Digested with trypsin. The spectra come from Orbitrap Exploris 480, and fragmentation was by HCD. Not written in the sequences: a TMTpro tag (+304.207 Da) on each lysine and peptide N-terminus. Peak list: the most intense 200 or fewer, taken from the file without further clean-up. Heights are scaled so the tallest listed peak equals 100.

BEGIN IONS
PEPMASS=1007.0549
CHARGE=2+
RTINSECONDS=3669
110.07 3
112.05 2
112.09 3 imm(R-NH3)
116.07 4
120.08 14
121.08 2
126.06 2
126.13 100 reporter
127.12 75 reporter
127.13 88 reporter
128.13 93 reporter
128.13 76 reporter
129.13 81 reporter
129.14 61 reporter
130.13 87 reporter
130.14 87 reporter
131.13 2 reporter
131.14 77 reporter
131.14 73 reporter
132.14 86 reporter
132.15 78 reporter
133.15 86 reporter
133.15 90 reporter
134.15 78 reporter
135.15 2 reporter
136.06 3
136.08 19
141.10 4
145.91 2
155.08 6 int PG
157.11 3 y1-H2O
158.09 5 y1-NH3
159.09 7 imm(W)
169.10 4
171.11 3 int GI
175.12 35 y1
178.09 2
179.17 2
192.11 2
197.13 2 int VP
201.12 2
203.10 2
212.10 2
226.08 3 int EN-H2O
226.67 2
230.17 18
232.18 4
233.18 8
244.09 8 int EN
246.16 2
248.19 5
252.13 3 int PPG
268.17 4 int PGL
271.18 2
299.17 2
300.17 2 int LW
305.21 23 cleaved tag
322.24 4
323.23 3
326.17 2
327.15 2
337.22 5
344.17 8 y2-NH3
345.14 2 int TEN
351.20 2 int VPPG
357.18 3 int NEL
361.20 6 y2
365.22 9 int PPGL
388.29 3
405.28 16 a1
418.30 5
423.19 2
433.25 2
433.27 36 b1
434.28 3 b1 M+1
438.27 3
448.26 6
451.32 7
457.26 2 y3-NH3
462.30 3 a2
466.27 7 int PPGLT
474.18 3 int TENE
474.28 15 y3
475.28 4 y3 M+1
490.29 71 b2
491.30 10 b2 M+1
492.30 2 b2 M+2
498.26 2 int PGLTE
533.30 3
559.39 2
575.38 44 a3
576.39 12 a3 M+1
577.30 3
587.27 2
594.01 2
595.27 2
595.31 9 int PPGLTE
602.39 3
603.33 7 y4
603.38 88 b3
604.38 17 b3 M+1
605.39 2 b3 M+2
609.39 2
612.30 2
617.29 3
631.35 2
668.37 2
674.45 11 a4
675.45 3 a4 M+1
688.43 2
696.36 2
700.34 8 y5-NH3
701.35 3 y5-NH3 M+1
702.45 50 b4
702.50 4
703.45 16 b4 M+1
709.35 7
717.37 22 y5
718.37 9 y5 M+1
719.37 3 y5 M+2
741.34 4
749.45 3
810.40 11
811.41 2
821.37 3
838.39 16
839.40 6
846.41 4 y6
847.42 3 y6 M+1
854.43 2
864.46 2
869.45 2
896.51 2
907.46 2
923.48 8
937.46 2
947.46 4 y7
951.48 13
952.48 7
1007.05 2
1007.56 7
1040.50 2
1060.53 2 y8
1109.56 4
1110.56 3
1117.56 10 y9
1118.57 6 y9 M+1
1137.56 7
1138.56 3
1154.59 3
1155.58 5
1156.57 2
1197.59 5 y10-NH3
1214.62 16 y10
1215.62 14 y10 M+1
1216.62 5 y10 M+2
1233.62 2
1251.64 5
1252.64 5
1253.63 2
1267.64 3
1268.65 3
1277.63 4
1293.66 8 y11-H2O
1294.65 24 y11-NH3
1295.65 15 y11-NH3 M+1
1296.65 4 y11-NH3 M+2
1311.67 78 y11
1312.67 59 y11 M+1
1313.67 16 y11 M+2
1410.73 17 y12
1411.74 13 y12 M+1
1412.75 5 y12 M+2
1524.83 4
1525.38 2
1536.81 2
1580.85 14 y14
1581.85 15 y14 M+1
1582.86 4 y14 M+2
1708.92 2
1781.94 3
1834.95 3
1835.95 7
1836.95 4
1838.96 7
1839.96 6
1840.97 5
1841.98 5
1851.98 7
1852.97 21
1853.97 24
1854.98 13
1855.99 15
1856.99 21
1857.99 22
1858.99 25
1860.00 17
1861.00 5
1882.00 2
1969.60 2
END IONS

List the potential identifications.
#1 QGIVPPGLTENELWR, 0.99

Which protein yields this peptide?
Sideroflexin-1 (SFXN1, Q9H9B4), residues 56 to 70.